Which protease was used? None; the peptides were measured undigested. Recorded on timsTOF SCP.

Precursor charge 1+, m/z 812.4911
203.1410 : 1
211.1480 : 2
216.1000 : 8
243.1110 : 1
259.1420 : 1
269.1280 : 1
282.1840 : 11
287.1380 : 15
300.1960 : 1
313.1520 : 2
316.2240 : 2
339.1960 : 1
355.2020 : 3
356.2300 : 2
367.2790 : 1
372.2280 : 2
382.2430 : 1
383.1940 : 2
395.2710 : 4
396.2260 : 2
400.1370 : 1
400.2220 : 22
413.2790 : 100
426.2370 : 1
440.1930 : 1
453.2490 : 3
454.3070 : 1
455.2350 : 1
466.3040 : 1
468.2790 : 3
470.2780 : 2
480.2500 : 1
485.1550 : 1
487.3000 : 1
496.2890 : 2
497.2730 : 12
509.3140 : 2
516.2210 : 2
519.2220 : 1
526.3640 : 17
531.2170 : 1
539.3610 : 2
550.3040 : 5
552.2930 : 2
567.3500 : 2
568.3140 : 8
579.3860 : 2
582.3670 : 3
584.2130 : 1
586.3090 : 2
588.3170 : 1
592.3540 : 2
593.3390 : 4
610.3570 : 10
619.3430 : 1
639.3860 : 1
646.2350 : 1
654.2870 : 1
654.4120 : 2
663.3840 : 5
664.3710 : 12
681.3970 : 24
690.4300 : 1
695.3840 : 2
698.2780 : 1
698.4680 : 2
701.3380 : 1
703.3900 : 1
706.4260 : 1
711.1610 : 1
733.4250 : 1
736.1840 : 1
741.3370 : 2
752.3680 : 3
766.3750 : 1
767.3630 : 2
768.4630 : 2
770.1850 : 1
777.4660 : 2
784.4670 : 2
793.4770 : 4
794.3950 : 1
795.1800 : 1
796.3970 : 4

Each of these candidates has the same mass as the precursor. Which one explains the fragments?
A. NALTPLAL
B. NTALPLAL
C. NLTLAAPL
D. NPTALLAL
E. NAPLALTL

Result: B, NTALPLAL.

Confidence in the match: secure
Annotated peaks:
y4 413.2790
b7 681.3970
b4 400.2220
y5 526.3640
b3 287.1380
b7-17 664.3710
b5 497.2730
int. ALP 282.1840
b6 610.3570
b2 216.1000
b7-18 663.3840
y4-18 395.2710
b6-17 593.3390
a6 582.3670
b4-17 383.1940
a4 372.2280
int. LP 211.1480
b6-18 592.3540
y3 316.2240
a3 259.1420
b5-17 480.2500
y2 203.1410